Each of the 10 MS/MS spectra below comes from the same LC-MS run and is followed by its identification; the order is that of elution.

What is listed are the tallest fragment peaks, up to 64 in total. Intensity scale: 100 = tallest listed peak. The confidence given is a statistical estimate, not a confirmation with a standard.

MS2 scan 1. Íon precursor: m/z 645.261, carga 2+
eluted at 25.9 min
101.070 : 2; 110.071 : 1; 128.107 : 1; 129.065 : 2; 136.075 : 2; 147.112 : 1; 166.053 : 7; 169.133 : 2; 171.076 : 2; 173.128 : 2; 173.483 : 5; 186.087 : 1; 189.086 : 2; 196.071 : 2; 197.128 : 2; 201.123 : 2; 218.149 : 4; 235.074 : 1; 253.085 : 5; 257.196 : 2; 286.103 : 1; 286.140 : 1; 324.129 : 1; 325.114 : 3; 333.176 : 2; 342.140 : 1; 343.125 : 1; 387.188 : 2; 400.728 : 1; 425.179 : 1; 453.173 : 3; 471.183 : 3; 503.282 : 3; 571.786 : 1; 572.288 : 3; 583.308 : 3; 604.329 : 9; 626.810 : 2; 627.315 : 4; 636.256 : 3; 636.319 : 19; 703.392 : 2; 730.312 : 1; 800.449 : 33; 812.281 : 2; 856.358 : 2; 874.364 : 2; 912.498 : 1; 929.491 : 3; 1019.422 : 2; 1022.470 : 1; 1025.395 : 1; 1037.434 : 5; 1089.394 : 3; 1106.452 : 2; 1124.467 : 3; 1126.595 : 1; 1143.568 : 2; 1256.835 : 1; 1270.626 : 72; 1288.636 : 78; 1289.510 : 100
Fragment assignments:
1289.510,precursor
166.053,y1
1037.434,b9
253.085,y2
1089.394,y9
636.256,precursor-H2O++
1124.467,b10
189.086,y2-CH4SO
201.123,b2
1019.422,b9-H2O
136.075,imm Y
874.364,b8
856.358,b8-H2O
173.128,a2
1106.452,b10-H2O
812.281,y7
1025.395,y9-CH4SO
110.071,imm H
235.074,y2-H2O
730.312,b6
Ranking:
1. VTYNHDGSYSM[+15.9949]	fairly confident, 90%
Taxon: Homo sapiens
Neutral mass: 1288.507 Da

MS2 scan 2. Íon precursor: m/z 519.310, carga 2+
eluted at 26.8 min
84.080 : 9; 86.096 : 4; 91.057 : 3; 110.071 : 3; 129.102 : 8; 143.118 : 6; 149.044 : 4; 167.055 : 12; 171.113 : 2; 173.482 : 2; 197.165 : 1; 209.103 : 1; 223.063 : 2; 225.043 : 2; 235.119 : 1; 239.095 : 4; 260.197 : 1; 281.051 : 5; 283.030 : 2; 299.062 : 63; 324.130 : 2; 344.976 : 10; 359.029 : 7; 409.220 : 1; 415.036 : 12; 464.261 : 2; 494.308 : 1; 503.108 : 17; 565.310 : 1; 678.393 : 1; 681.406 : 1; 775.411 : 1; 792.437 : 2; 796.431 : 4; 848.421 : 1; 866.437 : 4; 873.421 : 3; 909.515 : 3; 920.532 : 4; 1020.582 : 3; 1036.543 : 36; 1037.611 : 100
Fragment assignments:
1037.611,precursor
84.080,imm K-NH3
920.532,b8
86.096,imm L/I
796.431,y7
110.071,imm H
909.515,y8
792.437,b7
565.310,b5
678.393,b6
681.406,y6
775.411,b7-NH3
Ranking:
1. KIDAHLNKV	fairly confident, 90%
Taxon: Homo sapiens
Neutral mass: 1036.605 Da

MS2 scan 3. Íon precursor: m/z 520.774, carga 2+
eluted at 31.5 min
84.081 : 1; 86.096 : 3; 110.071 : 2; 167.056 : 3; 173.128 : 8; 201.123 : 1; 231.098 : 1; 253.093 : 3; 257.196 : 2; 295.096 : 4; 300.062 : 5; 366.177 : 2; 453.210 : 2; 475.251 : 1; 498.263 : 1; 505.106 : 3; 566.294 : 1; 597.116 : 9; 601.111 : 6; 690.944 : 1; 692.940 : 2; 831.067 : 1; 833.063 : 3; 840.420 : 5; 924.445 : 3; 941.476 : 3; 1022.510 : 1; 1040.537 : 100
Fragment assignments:
1040.537,precursor
173.128,a2
840.420,y7
86.096,imm L/I
110.071,imm H
453.210,b4
84.081,imm K-NH3
475.251,y4
566.294,b5
201.123,b2
Ranking:
1. SIDHLKDNV	fairly confident, 90%
Taxon: Homo sapiens
Neutral mass: 1039.533 Da

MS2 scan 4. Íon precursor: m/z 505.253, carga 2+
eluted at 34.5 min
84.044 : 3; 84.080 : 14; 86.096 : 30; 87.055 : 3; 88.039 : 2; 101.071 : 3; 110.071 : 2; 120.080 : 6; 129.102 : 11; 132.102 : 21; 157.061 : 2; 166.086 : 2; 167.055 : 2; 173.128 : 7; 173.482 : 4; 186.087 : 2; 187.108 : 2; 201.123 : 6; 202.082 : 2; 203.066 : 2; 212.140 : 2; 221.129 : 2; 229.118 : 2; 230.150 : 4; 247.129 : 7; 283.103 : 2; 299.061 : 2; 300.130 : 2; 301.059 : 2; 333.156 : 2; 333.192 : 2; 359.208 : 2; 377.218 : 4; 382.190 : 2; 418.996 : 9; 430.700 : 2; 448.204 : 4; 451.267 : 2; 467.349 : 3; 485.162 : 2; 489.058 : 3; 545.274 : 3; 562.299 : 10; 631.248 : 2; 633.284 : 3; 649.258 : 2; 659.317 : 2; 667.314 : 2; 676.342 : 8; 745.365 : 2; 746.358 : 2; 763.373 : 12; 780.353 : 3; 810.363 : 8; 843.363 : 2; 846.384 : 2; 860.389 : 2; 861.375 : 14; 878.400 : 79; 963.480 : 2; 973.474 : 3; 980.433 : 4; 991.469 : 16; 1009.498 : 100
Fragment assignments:
1009.498,precursor
878.400,b8
86.096,imm L/I
132.102,y1
84.080,imm K-NH3
861.375,b8-NH3
763.373,b7
562.299,b5
676.342,b6
247.129,y2
120.080,imm F
377.218,b3
230.150,b2
448.204,y4
545.274,b5-NH3
633.284,y6
780.353,y7
84.044,imm Q-NH3
101.071,imm Q
87.055,imm N
659.317,b6-NH3
203.066,int(SD)
88.039,imm D
860.389,b8-H2O
430.700,b8-H2O++
186.087,int(GQ)
202.082,int(NS)
333.156,int(FGQ)
382.190,b7++
229.118,y2-H2O
745.365,b7-H2O
359.208,b3-H2O
300.130,int(GQN)
212.140,b2-H2O
Ranking:
1. KTFGQNSDL	confident, 99%
Neutral mass: 1008.491 Da

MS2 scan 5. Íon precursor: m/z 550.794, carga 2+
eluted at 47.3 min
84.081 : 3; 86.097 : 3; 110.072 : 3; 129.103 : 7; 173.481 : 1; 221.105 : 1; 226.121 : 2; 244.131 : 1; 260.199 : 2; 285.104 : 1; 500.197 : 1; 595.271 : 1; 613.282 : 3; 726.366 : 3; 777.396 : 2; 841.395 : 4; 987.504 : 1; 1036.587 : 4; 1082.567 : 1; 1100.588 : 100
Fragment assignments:
1100.588,precursor
841.395,b7
110.072,imm H
86.097,imm L/I
84.081,imm K-NH3
726.366,b6
613.282,b5
777.396,b7-CH4SO
260.199,y2
285.104,b2
221.105,b2-CH4SO
500.197,b4
595.271,b5-H2O
Ranking:
1. HM[+15.9949]QSIIDKL	fairly confident, 90%
Neutral mass: 1099.573 Da

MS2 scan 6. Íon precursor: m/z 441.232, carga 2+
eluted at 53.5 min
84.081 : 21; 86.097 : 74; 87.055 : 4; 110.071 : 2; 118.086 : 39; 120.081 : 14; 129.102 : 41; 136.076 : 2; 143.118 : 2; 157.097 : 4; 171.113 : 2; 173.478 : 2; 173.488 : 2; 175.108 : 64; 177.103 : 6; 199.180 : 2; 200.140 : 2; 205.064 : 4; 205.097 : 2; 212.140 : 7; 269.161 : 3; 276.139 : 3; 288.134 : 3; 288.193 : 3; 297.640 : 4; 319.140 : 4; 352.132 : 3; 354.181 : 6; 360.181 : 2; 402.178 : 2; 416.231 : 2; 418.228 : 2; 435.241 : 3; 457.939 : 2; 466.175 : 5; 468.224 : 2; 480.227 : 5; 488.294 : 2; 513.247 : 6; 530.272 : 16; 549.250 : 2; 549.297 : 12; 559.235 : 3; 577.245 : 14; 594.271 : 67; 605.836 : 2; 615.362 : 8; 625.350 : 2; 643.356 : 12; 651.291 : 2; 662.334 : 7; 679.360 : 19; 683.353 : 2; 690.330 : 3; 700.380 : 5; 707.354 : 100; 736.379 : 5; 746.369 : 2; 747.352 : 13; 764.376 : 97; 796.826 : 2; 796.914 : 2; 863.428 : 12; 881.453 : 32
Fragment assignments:
707.354,b6
764.376,b7
86.097,imm L/I
594.271,b5
175.108,y2
118.086,y1
881.453,precursor
84.081,imm K-NH3
679.360,a6
530.272,b5-CH4SO
120.081,imm F
577.245,b5-NH3
747.352,b7-NH3
643.356,b6-CH4SO
212.140,b2-CH4SO
177.103,int(GF-CO)
354.181,b6++
480.227,b4
700.380,b7-CH4SO
736.379,a7
466.175,int(M[+15.9949]GFN)
87.055,imm N
319.140,int(GFN)
297.640,b5++
157.097,y2-H2O
205.064,int(M[+15.9949]G)
276.139,b2
288.193,y3
690.330,b6-NH3
352.132,int(M[+15.9949]GF)
269.161,b3-CH4SO
205.097,int(GF)
746.369,b7-H2O
416.231,b4-CH4SO
171.113,int(IG)
143.118,int(IG-CO)
Ranking:
1. KM[+15.9949]GFNIGV	confident, 99%
Taxon: Homo sapiens
Neutral mass: 880.449 Da

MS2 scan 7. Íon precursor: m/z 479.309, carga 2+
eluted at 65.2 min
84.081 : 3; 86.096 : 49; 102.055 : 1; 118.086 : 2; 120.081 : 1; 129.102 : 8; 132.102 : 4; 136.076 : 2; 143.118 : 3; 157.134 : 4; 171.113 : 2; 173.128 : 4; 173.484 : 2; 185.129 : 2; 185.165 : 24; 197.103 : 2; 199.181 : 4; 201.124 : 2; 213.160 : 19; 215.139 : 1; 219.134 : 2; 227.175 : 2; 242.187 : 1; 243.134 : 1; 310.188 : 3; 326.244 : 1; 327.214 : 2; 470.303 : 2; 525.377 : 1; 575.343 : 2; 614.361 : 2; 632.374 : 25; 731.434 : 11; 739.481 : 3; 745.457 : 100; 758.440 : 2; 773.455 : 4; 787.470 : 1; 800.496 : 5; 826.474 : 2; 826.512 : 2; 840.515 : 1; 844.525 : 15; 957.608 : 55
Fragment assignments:
745.457,y7
957.608,precursor
86.096,imm L/I
632.374,y6
185.165,a2
213.160,b2
844.525,y8
132.102,y1
739.481,b7
143.118,int(IG-CO)
219.134,y2
826.512,b8
327.214,int(IGR)
201.124,y2-H2O
171.113,int(IG)
470.303,precursor-H2O++
614.361,y6-H2O
326.244,b3
Ranking:
1. IVIGRISSI	confident, 99%
Taxon: Homo sapiens
Neutral mass: 956.603 Da

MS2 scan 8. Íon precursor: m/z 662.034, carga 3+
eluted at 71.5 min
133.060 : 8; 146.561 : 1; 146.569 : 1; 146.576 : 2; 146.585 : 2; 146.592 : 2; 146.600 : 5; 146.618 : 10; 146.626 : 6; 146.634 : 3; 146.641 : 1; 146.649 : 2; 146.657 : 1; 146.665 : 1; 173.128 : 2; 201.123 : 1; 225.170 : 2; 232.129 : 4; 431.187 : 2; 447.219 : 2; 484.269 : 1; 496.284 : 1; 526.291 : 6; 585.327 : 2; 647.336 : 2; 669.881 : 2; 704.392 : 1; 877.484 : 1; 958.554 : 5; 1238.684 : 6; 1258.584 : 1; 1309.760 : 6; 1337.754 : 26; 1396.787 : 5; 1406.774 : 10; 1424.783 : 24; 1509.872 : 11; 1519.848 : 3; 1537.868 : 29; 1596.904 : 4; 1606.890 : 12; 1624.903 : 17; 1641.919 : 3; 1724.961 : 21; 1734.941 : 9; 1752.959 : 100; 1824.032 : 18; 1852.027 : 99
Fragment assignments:
1752.959,b16
1852.027,b17
1537.868,b14
1337.754,b12
1424.783,b13
1724.961,a16
1824.032,a17
1624.903,b15
1606.890,b15-H2O
1509.872,a14
1406.774,b13-H2O
1734.941,b16-H2O
133.060,y1
1309.760,a12
1238.684,b11
1396.787,a13
1596.904,a15
232.129,y2
1519.848,b14-H2O
173.128,int(SI-CO)
447.219,y4
647.336,y6
484.269,b8++
496.284,b4
201.123,int(SI)
Ranking:
1. RLPESVERLTGVSISQVN	confident, 99%
Taxon: Homo sapiens
Neutral mass: 1983.080 Da

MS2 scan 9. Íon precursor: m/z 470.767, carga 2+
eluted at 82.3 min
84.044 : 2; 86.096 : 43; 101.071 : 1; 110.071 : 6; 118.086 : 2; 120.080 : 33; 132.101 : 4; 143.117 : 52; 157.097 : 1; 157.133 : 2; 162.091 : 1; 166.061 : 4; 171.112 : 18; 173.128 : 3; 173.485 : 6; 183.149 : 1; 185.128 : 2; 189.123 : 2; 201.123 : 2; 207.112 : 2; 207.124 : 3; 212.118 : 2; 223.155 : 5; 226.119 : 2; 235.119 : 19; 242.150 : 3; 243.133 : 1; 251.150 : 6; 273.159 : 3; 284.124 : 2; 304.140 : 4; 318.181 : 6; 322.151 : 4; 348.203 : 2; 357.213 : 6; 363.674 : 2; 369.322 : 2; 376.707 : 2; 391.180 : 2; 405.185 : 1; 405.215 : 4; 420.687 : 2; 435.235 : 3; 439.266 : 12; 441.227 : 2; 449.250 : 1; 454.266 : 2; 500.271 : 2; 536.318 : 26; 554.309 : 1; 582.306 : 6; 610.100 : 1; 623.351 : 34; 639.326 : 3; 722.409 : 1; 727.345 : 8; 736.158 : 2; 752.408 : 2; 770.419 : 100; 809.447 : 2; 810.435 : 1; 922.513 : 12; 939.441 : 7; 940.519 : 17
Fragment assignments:
770.419,y7
143.117,a2
86.096,imm L/I
623.351,y6
120.080,imm F
536.318,y5
235.119,int(PH)
171.112,b2
940.519,precursor
439.266,y4
251.150,int(HL)
110.071,imm H
318.181,b3
223.155,int(HL-CO)
132.101,y1
322.151,int(SPH)
304.140,int(SPH-H2O)
405.215,b4
207.124,int(PH-CO)
639.326,b6
435.235,int(SPHL)
752.408,b7
189.123,y2
348.203,int(PHL)
376.707,b7++
Ranking:
1. GLFSPHLGL	confident, 99%
Taxon: Homo sapiens
Neutral mass: 939.519 Da

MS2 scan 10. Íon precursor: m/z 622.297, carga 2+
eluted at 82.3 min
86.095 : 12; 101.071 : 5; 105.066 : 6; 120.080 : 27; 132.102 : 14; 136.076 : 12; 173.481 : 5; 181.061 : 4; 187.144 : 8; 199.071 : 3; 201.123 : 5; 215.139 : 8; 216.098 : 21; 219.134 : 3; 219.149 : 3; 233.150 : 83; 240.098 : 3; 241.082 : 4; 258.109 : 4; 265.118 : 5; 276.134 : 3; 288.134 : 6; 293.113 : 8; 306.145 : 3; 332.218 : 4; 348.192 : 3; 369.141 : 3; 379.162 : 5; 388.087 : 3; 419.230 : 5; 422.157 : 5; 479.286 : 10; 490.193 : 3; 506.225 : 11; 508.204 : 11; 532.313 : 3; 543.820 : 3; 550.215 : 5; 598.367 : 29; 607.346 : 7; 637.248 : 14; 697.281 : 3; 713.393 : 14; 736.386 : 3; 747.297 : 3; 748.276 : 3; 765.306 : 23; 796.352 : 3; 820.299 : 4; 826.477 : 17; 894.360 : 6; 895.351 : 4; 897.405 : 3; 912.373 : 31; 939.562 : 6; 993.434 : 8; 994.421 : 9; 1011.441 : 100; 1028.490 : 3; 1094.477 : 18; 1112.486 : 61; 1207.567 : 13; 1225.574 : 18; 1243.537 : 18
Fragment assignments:
1011.441,b8
233.150,y2
1112.486,b9
912.373,b7
120.080,imm F
765.306,b6
216.098,b2
1094.477,b9-H2O
637.248,b5
132.102,y1
86.095,imm L/I
136.076,imm Y
508.204,b4
479.286,y4
994.421,b8-NH3
215.139,y2-H2O
293.113,int(YE)
993.434,b8-H2O
607.346,y5
894.360,b7-H2O
101.071,imm Q
422.157,int(YEE)
379.162,b3
550.215,int(QYEE)
201.123,int(VT)
265.118,int(YE-CO)
895.351,b7-NH3
332.218,y3
258.109,int(EQ)
199.071,b2-NH3
240.098,int(EQ-H2O)
736.386,y6
747.297,b6-H2O
1028.490,y8
276.134,int(QF)
348.192,int(FVT)
490.193,b4-H2O
748.276,b6-NH3
Ranking:
1. SQYEEQFVTL	confident, 99%
Taxon: Homo sapiens
Neutral mass: 1242.579 Da

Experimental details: The origin of the sample is Homo sapiens. The sample: run type: fraction series; strain: SK-N-MC expressing HLA-A*02:01; material: cells; health: Ewing sarcoma; treatment: untreated; extract: HLA class I peptides (bb7.2 immunoprecipitation); fraction: 3. Enzyme field: none; sample not digested. Analysis was carried out on Orbitrap Fusion.